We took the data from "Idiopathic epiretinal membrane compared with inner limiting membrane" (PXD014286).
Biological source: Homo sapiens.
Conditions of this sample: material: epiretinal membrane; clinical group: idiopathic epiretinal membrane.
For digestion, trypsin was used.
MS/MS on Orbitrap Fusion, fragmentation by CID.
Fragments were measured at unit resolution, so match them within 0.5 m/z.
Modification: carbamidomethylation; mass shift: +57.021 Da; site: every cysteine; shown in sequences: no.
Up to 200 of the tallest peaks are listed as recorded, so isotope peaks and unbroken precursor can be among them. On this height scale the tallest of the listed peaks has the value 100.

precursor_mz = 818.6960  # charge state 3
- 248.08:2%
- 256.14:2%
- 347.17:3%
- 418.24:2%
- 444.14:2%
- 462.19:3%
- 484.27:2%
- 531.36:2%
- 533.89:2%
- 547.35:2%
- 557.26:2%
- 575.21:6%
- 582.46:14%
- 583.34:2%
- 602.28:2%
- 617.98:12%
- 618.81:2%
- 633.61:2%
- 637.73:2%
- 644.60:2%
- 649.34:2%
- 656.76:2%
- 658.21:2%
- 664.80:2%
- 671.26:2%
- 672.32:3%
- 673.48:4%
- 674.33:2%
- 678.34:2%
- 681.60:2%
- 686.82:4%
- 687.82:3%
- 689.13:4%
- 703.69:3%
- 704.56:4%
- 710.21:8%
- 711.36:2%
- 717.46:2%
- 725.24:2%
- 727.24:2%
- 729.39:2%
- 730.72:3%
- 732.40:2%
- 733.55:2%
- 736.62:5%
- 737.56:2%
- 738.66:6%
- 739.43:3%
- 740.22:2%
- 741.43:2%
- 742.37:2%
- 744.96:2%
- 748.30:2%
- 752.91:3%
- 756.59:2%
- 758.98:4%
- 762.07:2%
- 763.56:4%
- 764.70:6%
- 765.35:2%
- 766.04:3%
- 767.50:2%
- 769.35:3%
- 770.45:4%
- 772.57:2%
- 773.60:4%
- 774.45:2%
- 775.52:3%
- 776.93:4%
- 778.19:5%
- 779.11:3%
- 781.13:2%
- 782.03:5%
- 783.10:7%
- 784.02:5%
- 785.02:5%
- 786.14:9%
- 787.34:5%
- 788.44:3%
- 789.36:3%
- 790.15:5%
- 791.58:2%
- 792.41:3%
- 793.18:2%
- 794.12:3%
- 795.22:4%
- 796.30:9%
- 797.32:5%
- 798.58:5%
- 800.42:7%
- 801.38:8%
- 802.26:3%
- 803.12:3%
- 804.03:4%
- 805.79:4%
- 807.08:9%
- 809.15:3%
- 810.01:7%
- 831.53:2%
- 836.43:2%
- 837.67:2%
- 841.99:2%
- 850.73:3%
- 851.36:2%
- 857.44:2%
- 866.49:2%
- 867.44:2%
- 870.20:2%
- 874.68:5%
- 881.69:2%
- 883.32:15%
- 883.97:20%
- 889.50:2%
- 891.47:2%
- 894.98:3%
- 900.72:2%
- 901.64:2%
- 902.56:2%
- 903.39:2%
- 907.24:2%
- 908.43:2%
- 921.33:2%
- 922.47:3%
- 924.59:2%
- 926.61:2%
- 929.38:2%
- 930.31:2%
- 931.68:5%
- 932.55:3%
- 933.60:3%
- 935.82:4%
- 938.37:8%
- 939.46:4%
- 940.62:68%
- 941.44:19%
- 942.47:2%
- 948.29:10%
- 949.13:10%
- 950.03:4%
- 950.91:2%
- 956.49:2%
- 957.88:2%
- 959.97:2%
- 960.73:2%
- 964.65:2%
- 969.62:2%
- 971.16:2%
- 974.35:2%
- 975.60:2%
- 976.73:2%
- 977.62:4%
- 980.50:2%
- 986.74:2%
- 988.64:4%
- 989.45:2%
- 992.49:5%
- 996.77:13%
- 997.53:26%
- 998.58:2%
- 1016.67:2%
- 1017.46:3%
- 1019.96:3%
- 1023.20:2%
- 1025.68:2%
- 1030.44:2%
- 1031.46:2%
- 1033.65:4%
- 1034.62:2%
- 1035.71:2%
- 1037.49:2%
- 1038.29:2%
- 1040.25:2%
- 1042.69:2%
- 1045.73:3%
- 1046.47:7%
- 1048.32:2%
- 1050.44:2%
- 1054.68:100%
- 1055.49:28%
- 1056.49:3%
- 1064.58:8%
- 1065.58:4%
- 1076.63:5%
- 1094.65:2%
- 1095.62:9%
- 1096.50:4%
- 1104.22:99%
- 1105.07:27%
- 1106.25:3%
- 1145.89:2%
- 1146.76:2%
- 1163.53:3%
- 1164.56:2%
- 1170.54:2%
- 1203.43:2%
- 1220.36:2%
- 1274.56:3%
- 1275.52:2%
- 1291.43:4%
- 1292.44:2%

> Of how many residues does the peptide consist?
The peptide has 20 residues.

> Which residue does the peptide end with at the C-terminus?
Residue: lysine (K).

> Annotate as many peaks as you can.
y7+ at 938.37, y9+ +PK at 1163.53, y9++ at 582.46, y10++ +A at 617.98, y14++ at 883.32, y15++ +N at 940.62, y16++ +L at 996.77, y17++ +D at 1054.68, y18++ +V at 1104.22, b2+ +SC at 248.08, b3+ +V at 347.17, b4+ +D at 462.19, b5+ +L at 575.21, b11+ at 1291.43, b14++ +PKP at 807.08, y7+ iso1 at 939.46, y9+ iso1 at 1164.56, b11+ iso1 at 1292.44

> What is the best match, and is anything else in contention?
SCVDLNECNQAPKPCNFICK (0.99)

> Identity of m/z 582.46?
m/z 582.46 is identified as y9++, representing the last 9 residues (PKPCNFICK), charge 2+.

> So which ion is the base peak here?
That's y17++ at m/z 1054.68, in other words the last 17 residues (DLNECNQAPKPCNFICK), charge 2+.